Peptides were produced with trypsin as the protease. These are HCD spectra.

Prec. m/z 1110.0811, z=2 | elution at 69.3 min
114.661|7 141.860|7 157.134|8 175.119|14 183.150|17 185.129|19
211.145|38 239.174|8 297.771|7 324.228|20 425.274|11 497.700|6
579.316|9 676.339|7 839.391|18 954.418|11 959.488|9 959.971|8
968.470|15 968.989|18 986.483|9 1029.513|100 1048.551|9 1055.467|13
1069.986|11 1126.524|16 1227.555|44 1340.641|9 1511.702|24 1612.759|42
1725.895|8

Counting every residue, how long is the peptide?
Its length is 21 residues.

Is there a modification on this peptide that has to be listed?
No, none.

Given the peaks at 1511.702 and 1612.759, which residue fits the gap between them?
Gap 101.057: threonine (T), residue mass 101.048.

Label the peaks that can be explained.
175.119 y1; 839.391 y7; 954.418 y8; 1055.467 y9; 1227.555 y11; 1340.641 y12; 1511.702 y14; 1612.759 y15; 185.129 b2; 959.488 y18-18^2; 959.971 y18-17^2; 157.134 a2; 183.150 int. PL-28; 211.145 int. PL; 324.228 int. PLI; 425.274 int. PLIT

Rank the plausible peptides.
* IAVPLITGNLTATDYSDEVAR	0.99

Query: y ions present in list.
y1, y7, y8, y9, y11, y12, y14 and y15.

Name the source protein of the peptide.
Probable 2-methylcitrate dehydratase (PDH1, Q12428), residues 383 to 403.

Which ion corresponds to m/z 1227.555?
mz=1227.555; ion=y11; description=the last 11 residues (TATDYSDEVAR), charge 1+